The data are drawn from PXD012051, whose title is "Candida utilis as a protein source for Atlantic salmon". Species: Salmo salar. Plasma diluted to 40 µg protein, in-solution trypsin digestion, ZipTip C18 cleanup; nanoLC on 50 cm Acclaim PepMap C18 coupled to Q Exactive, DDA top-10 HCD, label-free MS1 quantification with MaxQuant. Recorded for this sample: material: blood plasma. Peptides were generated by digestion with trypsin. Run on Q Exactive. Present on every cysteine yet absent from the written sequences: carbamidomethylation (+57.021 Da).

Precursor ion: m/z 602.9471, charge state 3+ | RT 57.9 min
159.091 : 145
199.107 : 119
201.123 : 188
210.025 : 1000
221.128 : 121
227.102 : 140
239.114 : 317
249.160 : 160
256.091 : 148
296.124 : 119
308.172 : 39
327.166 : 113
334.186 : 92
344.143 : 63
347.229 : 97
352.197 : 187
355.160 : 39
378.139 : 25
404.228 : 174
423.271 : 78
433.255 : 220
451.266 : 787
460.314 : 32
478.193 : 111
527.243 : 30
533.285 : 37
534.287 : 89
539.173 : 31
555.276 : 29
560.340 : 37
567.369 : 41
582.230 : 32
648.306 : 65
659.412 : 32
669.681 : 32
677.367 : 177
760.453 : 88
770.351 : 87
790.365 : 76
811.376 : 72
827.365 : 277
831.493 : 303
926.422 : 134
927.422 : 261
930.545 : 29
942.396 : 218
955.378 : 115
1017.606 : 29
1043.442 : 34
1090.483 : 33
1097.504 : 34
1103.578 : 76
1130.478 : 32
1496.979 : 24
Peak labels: {"y3 +WAK": 404.23, "y7": 770.35, "y8 +G": 827.37, "y9 +D": 942.40, "y10 +T": 1043.44, "y11 +S": 1130.48, "b2 +HT": 239.11, "b3 +I": 352.20, "b4 +V": 451.27, "b6 +PE": 677.37, "y2-NH3": 201.12, "b3-H2O": 334.19, "b4-H2O": 433.26, "a4": 423.27, "int PE-CO": 199.11, "int PE": 227.10, "immonium W": 159.09}
Plausible peptides:
1. HTIVPESTDGN[Ammonia-loss]GPDWAK: 70%
Neutral mass: 1805.819 Da